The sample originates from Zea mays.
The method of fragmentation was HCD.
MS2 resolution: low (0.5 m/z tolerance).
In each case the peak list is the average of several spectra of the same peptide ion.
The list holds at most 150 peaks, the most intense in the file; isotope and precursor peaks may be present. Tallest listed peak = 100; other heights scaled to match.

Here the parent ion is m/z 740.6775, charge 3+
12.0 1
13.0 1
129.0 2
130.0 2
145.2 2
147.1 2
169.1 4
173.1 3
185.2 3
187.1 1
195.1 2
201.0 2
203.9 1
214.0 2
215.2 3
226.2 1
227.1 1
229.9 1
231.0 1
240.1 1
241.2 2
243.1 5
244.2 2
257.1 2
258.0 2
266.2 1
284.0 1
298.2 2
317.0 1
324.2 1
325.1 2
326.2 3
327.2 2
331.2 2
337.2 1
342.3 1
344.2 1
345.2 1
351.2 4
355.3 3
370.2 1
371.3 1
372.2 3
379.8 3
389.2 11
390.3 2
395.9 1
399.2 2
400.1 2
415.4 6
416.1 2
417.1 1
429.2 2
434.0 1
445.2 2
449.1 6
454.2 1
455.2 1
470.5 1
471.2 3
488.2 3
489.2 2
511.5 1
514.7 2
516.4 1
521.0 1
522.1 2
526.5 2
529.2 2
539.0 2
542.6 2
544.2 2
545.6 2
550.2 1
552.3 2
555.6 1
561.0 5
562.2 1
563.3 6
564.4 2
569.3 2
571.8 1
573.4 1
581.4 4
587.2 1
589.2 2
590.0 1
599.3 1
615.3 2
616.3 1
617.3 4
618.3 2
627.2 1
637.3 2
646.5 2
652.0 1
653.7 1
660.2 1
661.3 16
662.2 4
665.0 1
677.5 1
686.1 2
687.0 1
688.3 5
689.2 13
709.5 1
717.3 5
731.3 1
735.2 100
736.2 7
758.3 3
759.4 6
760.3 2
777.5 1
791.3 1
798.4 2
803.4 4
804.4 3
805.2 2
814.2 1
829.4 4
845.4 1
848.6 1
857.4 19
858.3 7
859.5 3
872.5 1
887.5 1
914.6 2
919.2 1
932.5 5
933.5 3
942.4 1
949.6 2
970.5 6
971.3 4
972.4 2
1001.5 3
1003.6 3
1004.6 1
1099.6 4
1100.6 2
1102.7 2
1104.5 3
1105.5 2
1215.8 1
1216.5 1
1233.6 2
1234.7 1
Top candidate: QRT[+79.9663]PDPVIETAEDAEVNQK, 0.99
Modifications: phosphorylation on T3; Formula: C89H147N26O38P; Calculated mass: 2219.0107 Da; Explained intensity: 24%; Stretches of unproven order: Q1-P4, D5-E9, A14-E15, N17-Q18
Ions assigned: 147.1 -> y1 +K, 389.2 -> y3 +NQ, 488.2 -> y4 +V, 688.3 -> y6 +AE, 803.4 -> y7 +D, 932.5 -> y8 +E, 1003.6 -> y9 +A, 1104.5 -> y10 +T, 829.4 -> y15 2+, 563.3 -> b4, 372.2 -> y3-NH3, 661.3 -> b5-NH3, 857.4 -> b7-NH3, 970.5 -> b8-NH3, 390.3 -> y3 13C, 564.4 -> b4 13C, 662.2 -> b5-NH3 13C, 858.3 -> b7-NH3 13C, 933.5 -> y8 13C, 971.3 -> b8-NH3 13C, 1004.6 -> y9 13C, 1105.5 -> y10 13C